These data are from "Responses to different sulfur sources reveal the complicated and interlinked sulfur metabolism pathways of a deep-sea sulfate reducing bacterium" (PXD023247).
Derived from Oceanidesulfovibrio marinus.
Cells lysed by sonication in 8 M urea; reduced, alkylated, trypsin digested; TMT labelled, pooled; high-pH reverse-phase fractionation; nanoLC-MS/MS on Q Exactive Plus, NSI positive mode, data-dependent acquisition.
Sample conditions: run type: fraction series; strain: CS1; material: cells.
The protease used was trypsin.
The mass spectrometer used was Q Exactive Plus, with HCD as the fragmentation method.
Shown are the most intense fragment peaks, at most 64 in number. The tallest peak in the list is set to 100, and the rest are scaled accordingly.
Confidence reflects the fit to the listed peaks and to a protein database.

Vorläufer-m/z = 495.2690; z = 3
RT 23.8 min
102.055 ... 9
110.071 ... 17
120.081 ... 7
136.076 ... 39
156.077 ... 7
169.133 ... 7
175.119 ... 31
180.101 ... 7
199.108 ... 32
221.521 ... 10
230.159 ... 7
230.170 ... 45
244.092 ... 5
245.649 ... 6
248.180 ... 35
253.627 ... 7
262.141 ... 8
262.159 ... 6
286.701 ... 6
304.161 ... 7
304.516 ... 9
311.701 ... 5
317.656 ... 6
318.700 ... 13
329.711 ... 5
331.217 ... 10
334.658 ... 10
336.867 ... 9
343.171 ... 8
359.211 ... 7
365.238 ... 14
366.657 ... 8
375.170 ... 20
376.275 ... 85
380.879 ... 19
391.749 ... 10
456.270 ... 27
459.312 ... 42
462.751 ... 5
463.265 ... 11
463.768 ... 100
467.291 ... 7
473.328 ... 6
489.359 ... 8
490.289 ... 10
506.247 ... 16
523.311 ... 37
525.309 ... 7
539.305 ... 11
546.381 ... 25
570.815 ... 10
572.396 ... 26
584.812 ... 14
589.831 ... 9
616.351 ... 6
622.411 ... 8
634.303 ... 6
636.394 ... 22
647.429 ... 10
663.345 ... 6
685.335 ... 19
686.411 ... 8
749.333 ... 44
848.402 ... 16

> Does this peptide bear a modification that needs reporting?
Yes, the peptide bears a TMT 6/10/11-plex tag on the N-terminus, oxidation on M2, oxidation on M7 and a TMT 6/10/11-plex tag on K8.

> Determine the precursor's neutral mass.
1482.785 Da. Working: subtract the proton mass 1.00728 from the m/z, then multiply by 3.

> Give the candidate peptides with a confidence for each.
(+229.16)-EM(+15.99)QDVLM(+15.99)K(+229.16) (near certain, 99%)

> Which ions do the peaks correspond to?
102.055 = immonium E, 230.159 = y2-CH4SO++, 230.170 = cleaved tag, 262.159 = y2++, 286.701 = y3-CH4SO++, 318.700 = y3++, 331.217 = a1, 359.211 = b1, 376.275 = y1, 459.312 = y2-CH4SO, 506.247 = b2, 523.311 = y2, 572.396 = y3-CH4SO, 634.303 = b3, 636.394 = y3, 685.335 = b4-CH4SO, 749.333 = b4, 848.402 = b5

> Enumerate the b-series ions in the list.
b1, b2, b3, b4 and b5.